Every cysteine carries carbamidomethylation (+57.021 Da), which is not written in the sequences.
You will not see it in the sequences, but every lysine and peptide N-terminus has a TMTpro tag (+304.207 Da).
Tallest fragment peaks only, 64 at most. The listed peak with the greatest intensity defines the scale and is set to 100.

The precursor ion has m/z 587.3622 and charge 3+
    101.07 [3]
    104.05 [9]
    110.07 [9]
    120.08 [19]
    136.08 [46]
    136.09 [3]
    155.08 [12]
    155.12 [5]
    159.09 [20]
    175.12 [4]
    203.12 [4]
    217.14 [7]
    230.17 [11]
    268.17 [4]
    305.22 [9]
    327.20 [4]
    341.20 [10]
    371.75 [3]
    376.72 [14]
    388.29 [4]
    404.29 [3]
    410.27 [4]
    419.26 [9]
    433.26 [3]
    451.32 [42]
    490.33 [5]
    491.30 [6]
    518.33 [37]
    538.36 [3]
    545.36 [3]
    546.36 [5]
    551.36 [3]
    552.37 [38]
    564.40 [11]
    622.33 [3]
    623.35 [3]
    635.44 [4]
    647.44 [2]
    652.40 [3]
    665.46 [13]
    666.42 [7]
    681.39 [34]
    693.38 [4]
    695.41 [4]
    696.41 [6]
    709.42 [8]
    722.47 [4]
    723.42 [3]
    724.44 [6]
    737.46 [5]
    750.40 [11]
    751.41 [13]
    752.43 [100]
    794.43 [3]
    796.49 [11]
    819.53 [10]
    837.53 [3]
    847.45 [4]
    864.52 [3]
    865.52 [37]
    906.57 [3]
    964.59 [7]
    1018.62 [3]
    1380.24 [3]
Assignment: NVYAIVMLTK
Estimated probability: 0.99
Theoretical neutral mass: 1759.0563 Da
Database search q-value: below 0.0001
Protein match: Receptor-type tyrosine-protein phosphatase eta (Ptprj, Q64455)
Position in protein: 1032-1041
Protein's organism: Mus musculus
Residues the ladder does not order: none
Peak assignments:
    101.07 [3] none
    104.05 [9] imm M
    110.07 [9] none
    120.08 [19] none
    136.08 [46] imm Y
    136.09 [3] none
    155.08 [12] none
    155.12 [5] none
    159.09 [20] none
    175.12 [4] none
    203.12 [4] none
    217.14 [7] none
    230.17 [11] none
    268.17 [4] none
    305.22 [9] intact tag
    327.20 [4] none
    341.20 [10] none
    371.75 [3] none
    376.72 [14] none
    388.29 [4] none
    404.29 [3] none
    410.27 [4] none
    419.26 [9] b1
    433.26 [3] none
    451.32 [42] y1
    490.33 [5] a2
    491.30 [6] none
    518.33 [37] b2
    538.36 [3] none
    545.36 [3] none
    546.36 [5] none
    551.36 [3] none
    552.37 [38] y2
    564.40 [11] none
    622.33 [3] none
    623.35 [3] none
    635.44 [4] none
    647.44 [2] y3-H2O
    652.40 [3] none
    665.46 [13] y3
    666.42 [7] none
    681.39 [34] b3
    693.38 [4] none
    695.41 [4] none
    696.41 [6] none
    709.42 [8] none
    722.47 [4] none
    723.42 [3] none
    724.44 [6] a4
    737.46 [5] none
    750.40 [11] none
    751.41 [13] none
    752.43 [100] b4
    794.43 [3] none
    796.49 [11] y4
    819.53 [10] none
    837.53 [3] none
    847.45 [4] none
    864.52 [3] none
    865.52 [37] b5
    906.57 [3] none
    964.59 [7] b6
    1018.62 [3] none
    1380.24 [3] none

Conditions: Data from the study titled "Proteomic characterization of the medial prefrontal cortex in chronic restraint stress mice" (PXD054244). Organism of origin: Mus musculus. Experimental condition: material: medial prefrontal cortex. Enzyme used for proteolysis: trypsin. The measurements were made on Orbitrap Fusion Lumos.